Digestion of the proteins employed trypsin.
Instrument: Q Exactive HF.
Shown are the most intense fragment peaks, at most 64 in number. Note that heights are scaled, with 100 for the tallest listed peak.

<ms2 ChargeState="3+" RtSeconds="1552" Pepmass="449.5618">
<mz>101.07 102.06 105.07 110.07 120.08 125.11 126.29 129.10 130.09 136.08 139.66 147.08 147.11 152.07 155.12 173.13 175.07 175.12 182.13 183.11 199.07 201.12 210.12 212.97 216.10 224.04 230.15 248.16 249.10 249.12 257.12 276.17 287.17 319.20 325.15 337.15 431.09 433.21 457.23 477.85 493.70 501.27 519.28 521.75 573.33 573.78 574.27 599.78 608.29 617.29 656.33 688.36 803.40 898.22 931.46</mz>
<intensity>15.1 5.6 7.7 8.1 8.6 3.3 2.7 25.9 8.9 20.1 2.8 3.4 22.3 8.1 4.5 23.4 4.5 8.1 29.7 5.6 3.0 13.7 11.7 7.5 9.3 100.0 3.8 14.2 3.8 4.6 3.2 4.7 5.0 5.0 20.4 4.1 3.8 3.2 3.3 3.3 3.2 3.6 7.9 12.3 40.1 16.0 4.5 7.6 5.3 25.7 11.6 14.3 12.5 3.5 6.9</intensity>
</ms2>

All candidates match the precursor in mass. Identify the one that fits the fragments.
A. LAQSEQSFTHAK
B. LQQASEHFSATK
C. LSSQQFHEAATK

Candidate C: LSSQQFHEAATK. b and y ions matched to peaks: 2 for A, 4 for B and 10 for C.

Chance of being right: 0.99
Fragment matches: 147.11 -> y1, 248.16 -> y2, 319.20 -> y3, 519.28 -> y5, 656.33 -> y6, 803.40 -> y7, 931.46 -> y8, 573.78 -> y10 2+, 617.29 -> y11 2+, 201.12 -> b2, 129.10 -> y1-H2O, 130.09 -> y1-NH3, 230.15 -> y2-H2O, 501.27 -> y5-H2O, 457.23 -> y8-H2O 2+, 521.75 -> y9-NH3 2+, 608.29 -> y11-H2O 2+, 183.11 -> b2-H2O, 173.13 -> a2, 101.07 -> immonium Q, 102.06 -> immonium E, 110.07 -> immonium H, 120.08 -> immonium F